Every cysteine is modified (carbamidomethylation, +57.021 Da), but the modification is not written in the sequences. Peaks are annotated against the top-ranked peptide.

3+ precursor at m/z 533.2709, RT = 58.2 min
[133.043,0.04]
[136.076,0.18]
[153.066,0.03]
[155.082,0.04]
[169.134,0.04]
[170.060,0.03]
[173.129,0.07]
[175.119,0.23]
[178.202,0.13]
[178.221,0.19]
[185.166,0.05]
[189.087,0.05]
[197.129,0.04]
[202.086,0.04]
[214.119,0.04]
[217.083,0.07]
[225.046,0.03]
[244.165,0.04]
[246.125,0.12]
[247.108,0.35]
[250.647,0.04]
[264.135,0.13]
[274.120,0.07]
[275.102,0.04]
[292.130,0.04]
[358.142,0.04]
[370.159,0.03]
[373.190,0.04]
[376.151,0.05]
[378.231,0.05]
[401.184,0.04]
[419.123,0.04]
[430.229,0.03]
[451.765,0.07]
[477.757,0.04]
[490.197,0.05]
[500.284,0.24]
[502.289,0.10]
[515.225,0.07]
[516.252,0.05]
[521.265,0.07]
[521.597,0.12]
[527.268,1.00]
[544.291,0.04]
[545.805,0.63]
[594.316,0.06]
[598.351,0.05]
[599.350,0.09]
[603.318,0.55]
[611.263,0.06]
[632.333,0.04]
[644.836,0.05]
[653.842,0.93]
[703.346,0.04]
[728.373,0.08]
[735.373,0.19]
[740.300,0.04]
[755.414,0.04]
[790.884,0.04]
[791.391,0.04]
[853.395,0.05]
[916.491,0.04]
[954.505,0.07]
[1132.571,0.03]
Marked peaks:
- 175.119: y1
- 500.284: y4
- 250.647: y4²⁺
- 599.350: y5
- 378.231: y6²⁺
- 451.765: y7²⁺
- 502.289: y8²⁺
- 545.805: y9²⁺
- 603.318: y10²⁺
- 653.842: y11²⁺
- 735.373: y12²⁺
- 292.130: b2
- 594.316: y10-H2O²⁺
- 644.836: y11-H2O²⁺
- 274.120: b2-H2O
- 275.102: b2-NH3
- 376.151: b3-NH3
- 490.197: b4-H2O
- 703.346: b12-H2O²⁺
- 264.135: a2
- 527.268: prec-H2O³⁺
- 169.134: int. VP-CO
- 189.087: int. ST
- 197.129: int. VP
- 217.083: int. TD
- 136.076: immonium Y
Peptide: QYTDSTFRVPVER, probability 0.99
Theoretical neutral mass: 1596.7896 Da | Matched intensity: 68% | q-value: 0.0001 | Neutral mass: 1596.791 Da

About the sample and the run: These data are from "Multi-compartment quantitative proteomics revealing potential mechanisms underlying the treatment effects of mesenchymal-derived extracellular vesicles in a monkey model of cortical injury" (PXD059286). The biological source of the sample is Macaca mulatta. Sample conditions: material: depleted plasma; health: cortical injury of primary motor cortex; time: 14 days after injury (before second infusion). Digestion: trypsin. MS/MS on Orbitrap Fusion Lumos, fragmentation by HCD.